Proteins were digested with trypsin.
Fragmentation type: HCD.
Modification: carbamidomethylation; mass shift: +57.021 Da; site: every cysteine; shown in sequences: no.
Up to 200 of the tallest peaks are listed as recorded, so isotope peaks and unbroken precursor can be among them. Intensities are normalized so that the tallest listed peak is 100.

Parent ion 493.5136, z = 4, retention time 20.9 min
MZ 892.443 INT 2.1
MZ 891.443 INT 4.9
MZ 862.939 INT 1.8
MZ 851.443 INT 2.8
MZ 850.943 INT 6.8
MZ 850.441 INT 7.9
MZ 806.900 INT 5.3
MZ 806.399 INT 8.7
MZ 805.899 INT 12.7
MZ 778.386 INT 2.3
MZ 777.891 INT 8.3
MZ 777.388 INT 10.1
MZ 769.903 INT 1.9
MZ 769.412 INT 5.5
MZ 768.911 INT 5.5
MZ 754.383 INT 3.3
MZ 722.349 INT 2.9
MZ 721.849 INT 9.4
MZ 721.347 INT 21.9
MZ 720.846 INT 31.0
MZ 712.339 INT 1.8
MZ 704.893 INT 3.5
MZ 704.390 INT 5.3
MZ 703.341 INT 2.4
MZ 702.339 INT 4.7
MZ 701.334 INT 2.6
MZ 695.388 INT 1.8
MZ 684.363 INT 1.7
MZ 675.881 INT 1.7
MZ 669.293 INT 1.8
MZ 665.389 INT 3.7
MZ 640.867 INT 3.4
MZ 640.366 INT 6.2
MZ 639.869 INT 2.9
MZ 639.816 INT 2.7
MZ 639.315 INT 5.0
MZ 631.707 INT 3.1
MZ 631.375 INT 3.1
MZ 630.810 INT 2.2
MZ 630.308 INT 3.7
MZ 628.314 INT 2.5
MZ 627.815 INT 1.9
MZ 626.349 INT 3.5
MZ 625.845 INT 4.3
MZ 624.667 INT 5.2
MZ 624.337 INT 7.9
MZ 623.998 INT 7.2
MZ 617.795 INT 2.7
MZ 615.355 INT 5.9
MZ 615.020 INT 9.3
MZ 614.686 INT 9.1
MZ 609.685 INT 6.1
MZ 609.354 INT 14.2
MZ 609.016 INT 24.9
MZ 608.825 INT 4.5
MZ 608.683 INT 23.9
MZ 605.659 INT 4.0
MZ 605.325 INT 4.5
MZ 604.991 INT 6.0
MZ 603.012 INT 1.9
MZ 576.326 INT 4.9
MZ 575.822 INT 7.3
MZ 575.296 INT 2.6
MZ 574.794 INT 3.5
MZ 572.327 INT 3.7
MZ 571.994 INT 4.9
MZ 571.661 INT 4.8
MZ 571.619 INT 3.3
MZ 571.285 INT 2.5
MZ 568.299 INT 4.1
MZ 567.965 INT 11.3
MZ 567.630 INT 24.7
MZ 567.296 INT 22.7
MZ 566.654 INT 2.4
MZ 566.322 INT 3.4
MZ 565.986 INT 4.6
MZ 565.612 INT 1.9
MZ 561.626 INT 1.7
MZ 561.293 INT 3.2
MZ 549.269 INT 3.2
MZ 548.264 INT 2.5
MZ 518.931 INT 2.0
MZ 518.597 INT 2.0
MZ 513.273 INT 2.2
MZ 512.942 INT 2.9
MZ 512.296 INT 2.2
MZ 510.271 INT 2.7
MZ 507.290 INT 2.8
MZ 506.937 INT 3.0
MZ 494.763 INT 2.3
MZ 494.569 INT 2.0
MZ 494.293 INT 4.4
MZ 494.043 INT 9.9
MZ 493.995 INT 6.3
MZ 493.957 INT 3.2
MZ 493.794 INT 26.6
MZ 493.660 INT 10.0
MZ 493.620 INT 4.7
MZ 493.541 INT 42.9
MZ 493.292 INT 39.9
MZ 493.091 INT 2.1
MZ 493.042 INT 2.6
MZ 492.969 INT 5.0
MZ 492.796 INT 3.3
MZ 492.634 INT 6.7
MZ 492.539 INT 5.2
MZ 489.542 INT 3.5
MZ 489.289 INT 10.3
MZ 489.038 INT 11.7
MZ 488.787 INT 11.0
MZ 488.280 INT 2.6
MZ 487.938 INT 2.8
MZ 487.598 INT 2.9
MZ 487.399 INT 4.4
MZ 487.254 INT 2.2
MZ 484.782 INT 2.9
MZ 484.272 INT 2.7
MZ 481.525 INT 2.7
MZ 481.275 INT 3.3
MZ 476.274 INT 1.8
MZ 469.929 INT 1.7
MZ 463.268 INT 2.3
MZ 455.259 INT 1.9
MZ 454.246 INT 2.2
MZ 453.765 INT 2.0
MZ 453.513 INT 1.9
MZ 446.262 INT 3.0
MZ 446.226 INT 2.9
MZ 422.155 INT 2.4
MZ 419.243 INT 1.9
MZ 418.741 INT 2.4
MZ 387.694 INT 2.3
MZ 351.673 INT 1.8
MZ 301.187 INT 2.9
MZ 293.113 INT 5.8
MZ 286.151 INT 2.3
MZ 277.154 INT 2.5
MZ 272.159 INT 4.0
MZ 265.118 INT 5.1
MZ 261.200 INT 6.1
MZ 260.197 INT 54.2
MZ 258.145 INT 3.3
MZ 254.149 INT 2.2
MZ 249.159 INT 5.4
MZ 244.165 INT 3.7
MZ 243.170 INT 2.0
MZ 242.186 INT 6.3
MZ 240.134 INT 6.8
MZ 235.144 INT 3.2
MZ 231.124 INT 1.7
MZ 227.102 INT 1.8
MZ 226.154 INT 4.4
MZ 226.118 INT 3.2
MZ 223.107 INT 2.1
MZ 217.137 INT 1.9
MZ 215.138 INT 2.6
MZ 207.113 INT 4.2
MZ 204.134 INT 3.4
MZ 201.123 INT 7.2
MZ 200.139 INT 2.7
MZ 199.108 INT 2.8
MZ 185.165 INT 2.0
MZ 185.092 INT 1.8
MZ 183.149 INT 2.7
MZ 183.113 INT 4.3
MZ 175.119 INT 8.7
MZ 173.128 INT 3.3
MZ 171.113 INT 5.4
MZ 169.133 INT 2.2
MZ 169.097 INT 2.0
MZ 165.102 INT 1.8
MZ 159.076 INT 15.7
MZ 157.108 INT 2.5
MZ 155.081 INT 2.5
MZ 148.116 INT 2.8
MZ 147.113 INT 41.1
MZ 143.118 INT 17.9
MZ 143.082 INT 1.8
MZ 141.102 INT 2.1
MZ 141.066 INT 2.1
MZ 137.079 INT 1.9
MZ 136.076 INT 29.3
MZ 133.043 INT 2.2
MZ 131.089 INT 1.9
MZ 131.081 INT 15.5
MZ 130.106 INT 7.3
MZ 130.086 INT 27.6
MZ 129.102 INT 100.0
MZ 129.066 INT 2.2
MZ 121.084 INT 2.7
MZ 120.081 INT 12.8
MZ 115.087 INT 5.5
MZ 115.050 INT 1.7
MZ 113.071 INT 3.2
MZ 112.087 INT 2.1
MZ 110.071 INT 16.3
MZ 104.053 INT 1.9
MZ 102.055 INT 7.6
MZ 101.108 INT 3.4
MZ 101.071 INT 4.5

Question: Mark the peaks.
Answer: 101.108 immonium K; 102.055 immonium E; 110.071 immonium H; 112.087 immonium R-NH3; 129.102 y1-H2O; 130.086 y1-NH3; 130.106 y1-H2O+i; 131.081 a2; 131.089 y1-NH3+i; 136.076 immonium Y; 137.079 immonium Y+i; 141.066 b2-H2O; 147.113 y1; 148.116 y1+i; 159.076 b2; 242.186 y2-H2O; 243.170 y2-NH3; 244.165 a3; 254.149 b3-H2O; 260.197 y2; 261.200 y2+i; 272.159 b3; 422.155 int. YEE; 446.262 y4; 469.929 y12^3; 507.290 y9^2; 512.942 y13^3; 513.273 y13^3+i; 561.293 y5; 567.296 y14^3; 567.630 y14^3+i; 567.965 y14^3+2i; 568.299 y14^3+3i; 571.285 b15^3; 571.619 b15^3+i; 575.822 y10^2; 576.326 y10^2+i; 604.991 y15^3; 605.325 y15^3+i; 605.659 y15^3+2i; 623.998 y16^3; 624.337 y16^3+i; 624.667 y16^3+2i; 639.869 y11^2; 695.388 y12-H2O^2; 704.390 y12^2; 704.893 y12^2+i; 754.383 b13-H2O^2; 768.911 y13^2; 769.412 y13^2+i; 850.441 y14^2; 850.943 y14^2+i; 851.443 y14^2+2i

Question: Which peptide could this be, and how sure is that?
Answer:
1. TGIYEEKHAKRPDADLK - very strong, 99%